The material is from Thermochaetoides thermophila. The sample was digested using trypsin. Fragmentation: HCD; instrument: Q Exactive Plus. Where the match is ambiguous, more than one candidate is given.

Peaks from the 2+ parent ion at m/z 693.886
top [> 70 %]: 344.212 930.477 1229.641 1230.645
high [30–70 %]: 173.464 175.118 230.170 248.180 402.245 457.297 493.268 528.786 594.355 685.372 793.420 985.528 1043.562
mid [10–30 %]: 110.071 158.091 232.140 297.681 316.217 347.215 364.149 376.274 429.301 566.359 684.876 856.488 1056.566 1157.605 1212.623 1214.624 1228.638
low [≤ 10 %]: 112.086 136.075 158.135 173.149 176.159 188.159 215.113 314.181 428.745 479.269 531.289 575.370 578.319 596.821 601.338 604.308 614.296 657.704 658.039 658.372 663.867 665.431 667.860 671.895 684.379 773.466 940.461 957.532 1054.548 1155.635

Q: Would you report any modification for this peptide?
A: Yes, this peptide has a TMT 6/10/11-plex tag on the N-terminus.

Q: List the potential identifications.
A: [+229.1629]-NIHVYEAVGR [99%]

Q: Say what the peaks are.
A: 930.477 y8, 344.212 b1, 493.268 b6^2, 594.355 b3, 230.170 whole tag, 528.786 b7^2, 457.297 b2, 793.420 y7, 1043.562 y9, 175.118 y1, 685.372 precursor-17^2, 402.245 y4, 985.528 b6, 429.301 a2, 1056.566 b7, 856.488 b5, 110.071 imm. H, 566.359 a3, 232.140 y2, 316.217 a1, 684.876 precursor-18^2, 158.091 y1-17, 364.149 internal-YEA, 215.113 y2-17, 531.289 y5, 428.745 b5^2, 1155.635 b8, 957.532 a6, 136.075 imm. Y, 314.181 y3-17, 112.086 imm. R-17, 578.319 b8^2

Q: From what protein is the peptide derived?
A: Acetyl-CoA carboxylase-like protein (CTHT_0021690, G0S3L5, Chaetomium thermophilum), residues 1351 to 1360.